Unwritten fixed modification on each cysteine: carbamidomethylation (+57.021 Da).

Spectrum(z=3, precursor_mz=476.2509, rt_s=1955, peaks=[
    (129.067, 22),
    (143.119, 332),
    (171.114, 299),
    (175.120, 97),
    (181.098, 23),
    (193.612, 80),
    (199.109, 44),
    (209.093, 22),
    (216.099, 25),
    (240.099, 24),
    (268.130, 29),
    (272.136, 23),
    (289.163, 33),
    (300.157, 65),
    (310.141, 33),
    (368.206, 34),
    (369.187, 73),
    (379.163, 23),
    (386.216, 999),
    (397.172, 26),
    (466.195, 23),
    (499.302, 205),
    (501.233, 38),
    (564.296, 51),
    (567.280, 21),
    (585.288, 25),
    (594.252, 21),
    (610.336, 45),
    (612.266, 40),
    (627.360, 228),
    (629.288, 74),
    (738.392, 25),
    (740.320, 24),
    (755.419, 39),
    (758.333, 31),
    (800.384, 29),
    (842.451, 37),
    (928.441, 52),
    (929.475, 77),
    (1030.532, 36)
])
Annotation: y_1 +R 175.120 | y_2 +N 289.163 | y_3 +P 386.216 | y_3++ 193.612 | y_4 +I 499.302 | y_5 +Q 627.360 | y_6 +Q 755.419 | y_7 +S 842.451 | y_8 +S 929.475 | y_9 +T 1030.532 | y_10++ +P 564.296 | b_2 +AV 171.114 | b_3 +E 300.157 | b_6 +PTS 585.288 | b_8 +SQ 800.384 | b_9 +Q 928.441 | y_2-NH3 272.136 | y_3-H2O 368.206 | y_3-NH3 369.187 | y_5-NH3 610.336 | y_6-NH3 738.392 | b_6-H2O 567.280 | a_2 143.119 | internal-PT-H2O 181.098 | internal-PT 199.109 | internal-SQ 216.099 | internal-PTSSQ 501.233 | internal-PTSSQQ 629.288
Call: AVEPTSSQQIPNR
Match confidence: 99%
Other candidates: nothing close
Modifications: none | Formula: C59H99N19O22 | Theoretical neutral mass: 1425.7212 Da | Bonds covered: 11 of 12 | From protein: Probable methyltransferase-like protein 25 (METTL25, Q8N6Q8) | Protein positions: 322-334 | Organism: Homo sapiens | Order not fixed by the main ion series: A1-V2

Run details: Sample from Homo sapiens. Which fragmentation method? HCD.